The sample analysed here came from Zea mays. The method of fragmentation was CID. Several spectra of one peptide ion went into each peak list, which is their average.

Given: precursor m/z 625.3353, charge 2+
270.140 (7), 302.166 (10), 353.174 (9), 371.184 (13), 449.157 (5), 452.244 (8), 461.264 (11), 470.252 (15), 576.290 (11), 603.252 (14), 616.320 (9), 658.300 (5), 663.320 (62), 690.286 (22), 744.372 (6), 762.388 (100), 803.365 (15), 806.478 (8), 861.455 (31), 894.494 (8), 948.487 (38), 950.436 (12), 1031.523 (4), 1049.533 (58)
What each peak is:
  302.17 b_3
  371.18 b_4-H2O
  461.26 y_4
  470.25 b_5-H2O
  576.29 y_5
  616.32 parent-H2O^2+
  663.32 y_6
  744.37 y_7-H2O
  762.39 y_7
  861.46 y_8
  948.49 y_9
  1031.52 y_10-H2O
  1049.53 y_10
Top candidate: SITSVVSDSVQK 99%
PTMs: none | Chemical formula: C52H92N14O21 | Bonds covered: 7 of 11